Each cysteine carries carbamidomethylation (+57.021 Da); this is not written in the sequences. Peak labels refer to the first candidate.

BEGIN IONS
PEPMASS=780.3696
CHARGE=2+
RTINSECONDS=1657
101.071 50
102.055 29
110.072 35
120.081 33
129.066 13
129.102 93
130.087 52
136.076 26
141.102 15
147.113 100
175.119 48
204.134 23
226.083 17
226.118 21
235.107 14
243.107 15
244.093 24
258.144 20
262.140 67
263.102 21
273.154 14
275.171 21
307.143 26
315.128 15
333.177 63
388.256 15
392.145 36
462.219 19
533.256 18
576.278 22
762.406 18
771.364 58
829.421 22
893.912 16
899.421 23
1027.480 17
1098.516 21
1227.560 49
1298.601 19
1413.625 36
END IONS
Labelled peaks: 147.113 y1 | 262.140 y2 | 333.177 y3 | 462.219 y4 | 533.256 y5 | 244.093 b2 | 315.128 b3 | 899.421 b8 | 1027.480 b9 | 1098.516 b10 | 1227.560 b11 | 1298.601 b12 | 1413.625 b13 | 129.102 y1-H2O | 130.087 y1-NH3 | 226.083 b2-H2O | 102.055 a1 | 771.364 prec-H2O(2+) | 101.071 immonium Q
Leading candidate: ENAIDRAEQAEADK [uncertain, 50%] or ENALDRAEQAEADK [uncertain, 50%]

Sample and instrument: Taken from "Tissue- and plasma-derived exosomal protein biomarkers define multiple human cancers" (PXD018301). The study covers Homo sapiens and Mus musculus. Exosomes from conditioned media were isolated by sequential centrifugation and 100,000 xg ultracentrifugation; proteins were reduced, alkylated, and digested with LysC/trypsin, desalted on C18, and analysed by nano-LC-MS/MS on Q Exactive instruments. Experimental condition: strain: 4T1 (breast cancer cell line); material: exosomes from cell culture supernatant; extract: sequential ultracentrifugation, tryptic digest. For digestion, trypsin was used. Fragmentation | HCD.